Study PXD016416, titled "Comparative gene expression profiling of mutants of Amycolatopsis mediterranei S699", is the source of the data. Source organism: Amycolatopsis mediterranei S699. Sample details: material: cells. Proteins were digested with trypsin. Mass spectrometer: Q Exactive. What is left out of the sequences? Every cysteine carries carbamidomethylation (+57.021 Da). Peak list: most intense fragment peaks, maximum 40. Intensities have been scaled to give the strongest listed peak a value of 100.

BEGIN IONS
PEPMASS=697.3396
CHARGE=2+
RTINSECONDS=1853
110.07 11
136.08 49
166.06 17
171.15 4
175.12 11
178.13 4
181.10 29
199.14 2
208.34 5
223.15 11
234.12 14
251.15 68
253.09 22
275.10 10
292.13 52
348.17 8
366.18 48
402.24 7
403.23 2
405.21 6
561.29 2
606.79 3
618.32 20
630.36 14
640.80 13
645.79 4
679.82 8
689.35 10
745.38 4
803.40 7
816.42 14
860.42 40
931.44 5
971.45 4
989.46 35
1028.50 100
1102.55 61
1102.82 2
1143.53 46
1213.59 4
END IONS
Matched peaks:
136.08 imm Y
175.12 y1
275.10 b2-NH3
292.13 b2
403.23 y3
405.21 b3
561.29 y5
606.79 y12-H2O²⁺
618.32 y6
689.35 y7
803.40 y8
860.42 y9
971.45 y10-H2O
989.46 y10
1102.55 y11
1213.59 y12-NH3
Putative peptide: YQLEGNAGGTVER
Estimated confidence: high, 99%
Modified residues: none | Chemical formula: C58H92N18O22 | Calculated monoisotopic mass: 1392.6634 Da | Mass error: +0.9 ppm | Matched intensity: 41% | Bonds covered: 9 of 12 | Organism: Amycolatopsis mediterranei | Order not fixed by the main ion series: Y1-Q2, G9-T10, V11-E12